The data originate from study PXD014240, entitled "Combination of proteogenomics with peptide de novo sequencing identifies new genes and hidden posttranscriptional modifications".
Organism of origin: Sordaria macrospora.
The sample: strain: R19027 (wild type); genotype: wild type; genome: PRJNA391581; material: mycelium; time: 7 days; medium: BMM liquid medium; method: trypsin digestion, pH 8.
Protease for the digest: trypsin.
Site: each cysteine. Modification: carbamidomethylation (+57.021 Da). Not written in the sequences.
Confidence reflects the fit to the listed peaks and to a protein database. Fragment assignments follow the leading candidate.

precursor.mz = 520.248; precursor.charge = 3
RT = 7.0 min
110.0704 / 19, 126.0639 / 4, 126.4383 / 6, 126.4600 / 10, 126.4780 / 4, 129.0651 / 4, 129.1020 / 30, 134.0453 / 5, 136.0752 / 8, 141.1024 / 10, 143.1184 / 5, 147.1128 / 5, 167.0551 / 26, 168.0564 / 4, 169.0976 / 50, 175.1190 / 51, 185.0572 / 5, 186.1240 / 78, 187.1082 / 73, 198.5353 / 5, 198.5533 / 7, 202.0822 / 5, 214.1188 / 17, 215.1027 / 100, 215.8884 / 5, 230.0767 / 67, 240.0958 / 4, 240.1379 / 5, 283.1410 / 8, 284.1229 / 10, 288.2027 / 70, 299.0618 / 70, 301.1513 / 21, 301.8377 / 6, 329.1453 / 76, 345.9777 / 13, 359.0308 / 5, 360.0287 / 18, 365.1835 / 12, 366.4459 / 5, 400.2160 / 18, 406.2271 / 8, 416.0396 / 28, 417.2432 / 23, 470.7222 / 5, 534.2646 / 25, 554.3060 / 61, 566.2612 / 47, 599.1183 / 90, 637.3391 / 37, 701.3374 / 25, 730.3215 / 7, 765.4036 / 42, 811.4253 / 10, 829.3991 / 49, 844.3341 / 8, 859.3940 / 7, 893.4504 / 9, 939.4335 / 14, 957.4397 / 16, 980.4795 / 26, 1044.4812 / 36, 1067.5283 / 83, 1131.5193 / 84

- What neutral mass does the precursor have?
  Result 1557.722 Da; calc: (m/z − 1.00728) × 3.

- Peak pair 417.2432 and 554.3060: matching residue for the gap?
  A difference of 137.0628 is observed; it matches histidine (H), residue mass 137.0589.

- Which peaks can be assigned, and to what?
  {"175.1190": "y1 +R", "288.2027": "y2 +I", "417.2432": "y3 +E", "554.3060": "y4 +H", "701.3374": "y5 +M(ox)", "829.3991": "y6 +Q", "1044.4812": "y8 +SQ", "1131.5193": "y9 +S", "566.2612": "y9^2", "730.3215": "y12^2 +DNV", "215.1027": "b2 +VD", "329.1453": "b3 +N", "400.2160": "y3-17", "637.3391": "y5-64", "765.4036": "y6-64", "939.4335": "y7-18", "470.7222": "y7-17^2", "1067.5283": "y9-64", "534.2646": "y9-64^2", "187.1082": "a2", "301.1513": "a3", "186.1240": "internal NV-28", "202.0822": "internal DN-28", "214.1188": "internal NV", "230.0767": "internal DN", "110.0704": "imm(H)"}

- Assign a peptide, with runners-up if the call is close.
  VDNVSSQQM(ox)HEIR
Chance of being right: 99%

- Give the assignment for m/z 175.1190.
  Ion: y1. m/z: 175.1190. Corresponds to the last residue (R), charge 1+.

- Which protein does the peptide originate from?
  60S acidic ribosomal protein P0 (SMACR_00356, A0A8S8ZQ76), residues 30 to 42.

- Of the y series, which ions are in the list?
  y1, y2, y3, y4, y5, y6, y8, y9 and y12.

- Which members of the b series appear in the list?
  b2 and b3.